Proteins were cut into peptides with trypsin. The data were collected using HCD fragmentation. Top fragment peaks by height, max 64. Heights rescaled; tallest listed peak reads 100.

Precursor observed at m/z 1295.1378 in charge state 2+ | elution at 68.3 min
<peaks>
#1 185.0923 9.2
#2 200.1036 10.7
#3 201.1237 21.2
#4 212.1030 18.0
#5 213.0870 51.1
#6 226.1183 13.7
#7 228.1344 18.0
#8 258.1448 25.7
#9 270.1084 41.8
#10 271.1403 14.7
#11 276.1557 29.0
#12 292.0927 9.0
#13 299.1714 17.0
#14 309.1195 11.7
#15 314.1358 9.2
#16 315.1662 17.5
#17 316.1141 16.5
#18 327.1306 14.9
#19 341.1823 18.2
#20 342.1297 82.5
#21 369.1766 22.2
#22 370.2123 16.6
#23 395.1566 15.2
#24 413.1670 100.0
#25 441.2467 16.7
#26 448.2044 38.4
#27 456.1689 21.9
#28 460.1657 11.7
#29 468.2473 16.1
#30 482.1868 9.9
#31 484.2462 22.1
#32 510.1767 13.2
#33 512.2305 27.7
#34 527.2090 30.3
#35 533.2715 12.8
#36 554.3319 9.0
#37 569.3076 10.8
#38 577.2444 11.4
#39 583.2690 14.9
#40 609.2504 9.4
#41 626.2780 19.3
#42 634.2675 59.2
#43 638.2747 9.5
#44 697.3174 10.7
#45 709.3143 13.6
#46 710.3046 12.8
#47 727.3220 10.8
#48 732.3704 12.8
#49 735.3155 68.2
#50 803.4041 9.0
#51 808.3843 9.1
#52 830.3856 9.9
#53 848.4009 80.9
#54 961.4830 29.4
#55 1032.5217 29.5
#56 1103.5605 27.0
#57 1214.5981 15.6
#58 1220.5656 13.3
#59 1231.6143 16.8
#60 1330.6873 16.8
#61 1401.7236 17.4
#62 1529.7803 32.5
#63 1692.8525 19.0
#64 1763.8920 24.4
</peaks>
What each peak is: 276.1557 y2, 448.2044 y4, 577.2444 y5, 634.2675 y6, 735.3155 y7, 848.4009 y8, 961.4830 y9, 1032.5217 y10, 1103.5605 y11, 1231.6143 y12, 1330.6873 y13, 1401.7236 y14, 1529.7803 y16, 1692.8525 y17, 1763.8920 y18, 201.1237 b2, 315.1662 b3, 727.3220 b7, 258.1448 y2-H2O, 830.3856 y8-H2O, 1214.5981 y12-NH3, 638.2747 b6-H2O, 709.3143 b7-H2O, 710.3046 b7-NH3, 808.3843 b8-H2O, 185.0923 int(PD-CO), 200.1036 int(QA), 212.1030 int(NP), 213.0870 int(PD), 228.1344 int(IN), 271.1403 int(QAA), 299.1714 int(AVQ), 316.1141 int(DEA), 327.1306 int(NPD), 342.1297 int(PDE), 413.1670 int(PDEA), 583.2690 int(PDEAVA)
Potential peptides:
1. SINPDEAVAYGAAVQAAILTGEGDEK (prob. 99%)
Modified residues: none
Elemental formula: C111H177N29O42
Monoisotopic mass: 2588.2606 Da
Precursor mass error: +0.2 ppm
Intensity explained: 70%
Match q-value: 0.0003
Order taken from the database: S1-I2, P4-A7, G11-A12, G23-D24, E25-K26